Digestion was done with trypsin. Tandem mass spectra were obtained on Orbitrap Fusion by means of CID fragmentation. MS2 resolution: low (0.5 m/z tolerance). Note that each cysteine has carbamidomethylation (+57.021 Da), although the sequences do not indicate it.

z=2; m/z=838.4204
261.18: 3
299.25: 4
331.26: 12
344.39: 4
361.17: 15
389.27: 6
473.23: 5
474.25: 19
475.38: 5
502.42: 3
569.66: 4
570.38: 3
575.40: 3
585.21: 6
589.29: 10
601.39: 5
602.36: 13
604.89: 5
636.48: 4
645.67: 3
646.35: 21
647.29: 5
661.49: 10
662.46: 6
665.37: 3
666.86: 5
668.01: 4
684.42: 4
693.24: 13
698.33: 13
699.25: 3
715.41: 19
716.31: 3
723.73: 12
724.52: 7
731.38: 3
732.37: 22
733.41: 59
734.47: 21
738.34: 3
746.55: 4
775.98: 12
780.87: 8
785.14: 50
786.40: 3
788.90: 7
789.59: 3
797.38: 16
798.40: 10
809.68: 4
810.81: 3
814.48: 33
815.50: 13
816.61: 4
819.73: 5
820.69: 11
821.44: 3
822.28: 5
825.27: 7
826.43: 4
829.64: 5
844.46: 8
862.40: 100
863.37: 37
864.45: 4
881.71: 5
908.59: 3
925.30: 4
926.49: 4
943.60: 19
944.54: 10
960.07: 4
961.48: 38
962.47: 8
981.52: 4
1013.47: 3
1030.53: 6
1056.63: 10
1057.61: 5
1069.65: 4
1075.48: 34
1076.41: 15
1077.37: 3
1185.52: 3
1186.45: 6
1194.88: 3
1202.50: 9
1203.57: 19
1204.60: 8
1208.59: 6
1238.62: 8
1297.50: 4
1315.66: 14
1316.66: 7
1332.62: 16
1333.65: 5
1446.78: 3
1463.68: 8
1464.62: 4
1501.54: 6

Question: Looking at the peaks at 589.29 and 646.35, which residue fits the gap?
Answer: The match is glycine (G): gap 57.06, residue mass 57.02.

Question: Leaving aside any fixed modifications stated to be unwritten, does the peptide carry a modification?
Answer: The answer is no.

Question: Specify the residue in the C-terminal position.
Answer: Arginine, R.

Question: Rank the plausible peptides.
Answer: VLMEQNVESGDIWR 99%

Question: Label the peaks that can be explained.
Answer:
- y2+, 361.17
- y3+, 474.25
- y4+, 589.29
- y5+, 646.35
- y6+, 733.41
- y7+, 862.40
- y8+, 961.48
- y9+, 1075.48
- y10+, 1203.57
- y10++, 602.36
- y11+, 1332.62
- y11++, 666.86
- y12+, 1463.68
- y12++, 732.37
- y13++, 788.90
- b4+, 473.23
- b5+, 601.39
- b6+, 715.41
- b7+, 814.48
- b8+, 943.60
- b9+, 1030.53
- b11+, 1202.50
- b12+, 1315.66
- y7-H2O+, 844.46
- b6-NH3+, 698.33
- b7-NH3+, 797.38
- b8-NH3+, 926.49
- b9-NH3+, 1013.47
- a7+, 786.40
- y3+ 13C, 475.38
- y5+ 13C, 647.29
- b6-NH3+ 13C, 699.25
- y6+ 13C, 734.47
- b7-NH3+ 13C, 798.40
- b7+ 13C, 815.50
- y7+ 13C, 863.37
- b8+ 13C, 944.54
- y8+ 13C, 962.47
- y9+ 13C, 1076.41
- y10+ 13C, 1204.60
- b12+ 13C, 1316.66
- y11+ 13C, 1333.65
- y12+ 13C, 1464.62

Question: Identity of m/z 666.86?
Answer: You are looking at y11++ at m/z 666.86, which corresponds to the last 11 residues (EQNVESGDIWR), charge 2+.

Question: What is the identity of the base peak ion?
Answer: The m/z 862.40 peak is y7+, meaning the last 7 residues (ESGDIWR), charge 1+.

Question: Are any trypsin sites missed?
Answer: Missed sites: 0.

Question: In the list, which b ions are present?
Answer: b4, b5, b6, b7, b8, b9, b11 and b12.